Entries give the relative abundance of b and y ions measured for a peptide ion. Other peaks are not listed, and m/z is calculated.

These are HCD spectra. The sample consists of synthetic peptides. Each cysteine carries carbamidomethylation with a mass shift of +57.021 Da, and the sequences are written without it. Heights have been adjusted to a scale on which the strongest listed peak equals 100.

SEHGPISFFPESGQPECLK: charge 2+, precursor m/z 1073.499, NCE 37
147.113 (13) (y1)
260.197 (13) (y2)
354.141 (50) (b3)
411.162 (41) (b4)
420.228 (43) (y3)
549.270 (7) (y4)
621.299 (26) (b6)
646.323 (100) (y5)
708.331 (7) (b7)
831.403 (10) (y7)
855.400 (11) (b8)
918.435 (14) (y8)
1002.468 (26) (b9)
1099.521 (7) (b10)
1144.530 (38) (y10)
1291.599 (11) (y11)

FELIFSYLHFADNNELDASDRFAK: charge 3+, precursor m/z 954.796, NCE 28
147.113 (3) (y1)
218.150 (2) (y2)
261.163 (4) (y4 2+)
277.118 (100) (b2)
390.202 (77) (b3)
397.711 (5) (y7 2+)
503.286 (12) (b4)
511.767 (6) (y9 2+)
521.319 (10) (y4)
636.346 (4) (y5)
650.355 (3) (b5)
690.331 (4) (y12 2+)
723.378 (7) (y6)
737.387 (2) (b6)
747.845 (2) (y13 2+)
783.363 (5) (y14 2+)
794.416 (22) (y7)
799.388 (2) (b13 2+)
856.897 (10) (y15 2+)
900.450 (3) (b7)
909.442 (23) (y8)
925.427 (25) (y16 2+)
981.969 (12) (y17 2+)
1022.527 (17) (y9)
1063.500 (13) (y18 2+)
1107.016 (34) (y19 2+)
1150.593 (4) (b9)
1151.569 (6) (y10)
1180.551 (72) (y20 2+)
1237.093 (26) (y21 2+)
1249.585 (2) (b21 2+)
1265.612 (3) (y11)
1293.635 (18) (y22 2+)
1358.638 (7) (b23 2+)
1368.699 (2) (b11)
1379.655 (9) (y12)
1483.726 (3) (b12)
1494.682 (5) (y13)
1565.719 (7) (y14)
1712.787 (6) (y15)

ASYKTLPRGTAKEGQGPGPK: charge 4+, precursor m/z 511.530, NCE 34
147.113 (66) (y1)
159.076 (44) (b2)
228.134 (2) (y5 2+)
244.166 (66) (y2)
292.164 (32) (y6 2+)
301.187 (12) (y3)
398.240 (29) (y4)
449.243 (7) (y9 2+)
450.235 (5) (b4)
455.261 (63) (y5)
459.264 (12) (b8 2+)
460.585 (12) (y14 3+)
468.593 (17) (b13 3+)
484.762 (5) (y10 2+)
487.600 (10) (b14 3+)
498.279 (20) (y15 3+)
530.286 (5) (b15 3+)
531.962 (93) (y16 3+)
535.285 (5) (y11 2+)
538.298 (17) (b10 2+)
549.293 (5) (b16 3+)
551.282 (5) (b5)
573.817 (32) (b11 2+)
574.660 (83) (y17 3+)
583.320 (17) (y6)
600.651 (15) (b18 3+)
629.015 (39) (y18 3+)
633.002 (10) (b19 3+)
637.864 (12) (b12 2+)
640.341 (66) (y7)
658.025 (32) (y19 3+)
664.366 (7) (b6)
690.373 (54) (y14 2+)
702.386 (17) (b13 2+)
730.896 (10) (b14 2+)
746.915 (27) (y15 2+)
769.384 (41) (y8)
797.439 (100) (y16 2+)
861.487 (15) (y17 2+)

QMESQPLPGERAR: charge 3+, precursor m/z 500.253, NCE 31
175.119 (8) (y1)
246.156 (1) (y2)
260.106 (3) (b2)
294.664 (1) (y5 2+)
343.191 (25) (y6 2+)
399.733 (6) (y7 2+)
402.257 (2) (y3)
448.259 (100) (y8 2+)
476.181 (1) (b4)
512.288 (7) (y9 2+)
555.804 (42) (y10 2+)
588.321 (2) (y5)
620.326 (52) (y11 2+)
685.374 (20) (y6)
685.846 (14) (y12 2+)
895.511 (3) (y8)

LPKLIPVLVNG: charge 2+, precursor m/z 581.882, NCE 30
190.082 (81) (y2)
211.144 (9) (b2)
289.151 (22) (y3)
331.734 (6) (b6 2+)
339.239 (9) (b3)
381.268 (20) (b7 2+)
437.810 (39) (b8 2+)
452.323 (32) (b4)
565.407 (54) (b5)
598.356 (23) (y6)
761.528 (68) (b7)
874.612 (100) (b8)
973.681 (36) (b9)